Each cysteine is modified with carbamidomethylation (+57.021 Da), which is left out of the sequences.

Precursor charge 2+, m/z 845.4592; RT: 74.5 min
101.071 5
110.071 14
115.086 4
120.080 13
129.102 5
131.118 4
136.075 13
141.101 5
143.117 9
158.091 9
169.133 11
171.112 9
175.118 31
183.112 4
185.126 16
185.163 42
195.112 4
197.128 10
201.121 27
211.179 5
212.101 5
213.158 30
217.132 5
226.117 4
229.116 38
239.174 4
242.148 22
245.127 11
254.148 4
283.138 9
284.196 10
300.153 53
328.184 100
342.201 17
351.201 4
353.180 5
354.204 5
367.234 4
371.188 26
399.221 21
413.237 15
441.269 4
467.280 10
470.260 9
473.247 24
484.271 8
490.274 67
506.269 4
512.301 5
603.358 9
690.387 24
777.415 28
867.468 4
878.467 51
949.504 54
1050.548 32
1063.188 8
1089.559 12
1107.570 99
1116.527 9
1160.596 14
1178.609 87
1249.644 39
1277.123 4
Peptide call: VLDLAAGTATSSLPFAR
Reliability: high, 99%
Could also be: none
PTMs: none; Chemical formula: C75H124N20O24; Mass error: -3.5 ppm; Explained intensity: 80%; Bond coverage: 13 of 16; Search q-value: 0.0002; Species: Streptomyces coelicolor
Ion assignments: 120.080 (Imm-F); 158.091 (y(1)-NH3); 175.118 (y(1)); 183.112 (internal SL-H2O); 185.126 (internal LA); 185.163 (a(2)); 201.121 (internal SL); 213.158 (b(2)); 217.132 (internal PF-CO); 229.116 (internal LD); 245.127 (internal PF); 300.153 (internal DLA); 328.184 (b(3)); 342.201 (internal LDL); 371.188 (internal DLAA); 413.237 (internal LDLA); 441.269 (b(4)); 473.247 (y(4)-NH3); 490.274 (y(4)); 512.301 (b(5)); 603.358 (y(5)); 690.387 (y(6)); 777.415 (y(7)); 878.467 (y(8)); 949.504 (y(9)); 1050.548 (y(10)); 1089.559 (y(11)-H2O); 1107.570 (y(11)); 1160.596 (y(12)-H2O); 1178.609 (y(12)); 1249.644 (y(13))

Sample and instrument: Species: Streptomyces coelicolor A3(2). Experimental condition: strain: A3(2); material: 70S ribosome fraction; genotype: wild type; treatment: untreated. Enzyme: trypsin. The measurements used Q Exactive as the mass spectrometer and HCD for fragmentation.